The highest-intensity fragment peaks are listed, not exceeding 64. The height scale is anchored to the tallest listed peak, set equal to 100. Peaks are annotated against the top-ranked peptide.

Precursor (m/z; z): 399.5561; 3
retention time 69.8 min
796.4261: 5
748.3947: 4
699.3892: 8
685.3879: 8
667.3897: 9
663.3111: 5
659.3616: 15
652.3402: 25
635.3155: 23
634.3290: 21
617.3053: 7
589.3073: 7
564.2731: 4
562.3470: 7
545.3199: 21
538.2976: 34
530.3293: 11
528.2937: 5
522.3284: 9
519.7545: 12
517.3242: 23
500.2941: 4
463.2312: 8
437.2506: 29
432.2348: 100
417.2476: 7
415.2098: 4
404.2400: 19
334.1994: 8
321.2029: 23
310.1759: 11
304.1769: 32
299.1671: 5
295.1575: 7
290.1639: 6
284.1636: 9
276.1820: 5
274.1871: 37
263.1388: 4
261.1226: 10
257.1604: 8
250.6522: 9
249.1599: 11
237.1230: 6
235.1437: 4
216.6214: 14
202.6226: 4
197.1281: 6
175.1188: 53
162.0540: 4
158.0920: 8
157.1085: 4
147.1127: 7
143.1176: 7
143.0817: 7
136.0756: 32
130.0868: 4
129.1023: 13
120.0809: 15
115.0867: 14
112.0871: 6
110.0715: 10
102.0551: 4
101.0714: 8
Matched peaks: y1 175.1188 | y2 274.1871 | y3 437.2506 | y4 538.2976 | y5 652.3402 | b2 304.1769 | b3 432.2348 | b3²⁺ 216.6214 | b4 545.3199 | b5 659.3616 | y1-H2O 157.1085 | y1-NH3 158.0920 | y2-NH3 257.1604 | y5-H2O 634.3290 | y5-NH3 635.3155 | y6-NH3 748.3947 | b3-NH3 415.2098 | b4-NH3 528.2937 | a2 276.1820 | a3 404.2400 | a4 517.3242 | int(YV-CO) 235.1437 | int(YV) 263.1388 | immonium Q 101.0714 | immonium R-NH3 112.0871 | immonium F 120.0809 | immonium Y 136.0756
Sequence: RFQINTYVR
Match confidence: firm, 99%
Alternative assignments: none
PTMs: none | Calculated monoisotopic mass: 1195.6462 Da | Mass error: +0.2 ppm | Cleavages seen: 7 of 8 | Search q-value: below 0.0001 | Organism: Mus musculus | Observed mass: 1195.646 Da | Residues whose order the peaks leave open: R1-F2

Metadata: The sample was obtained from Mus musculus. The sample was digested using trypsin.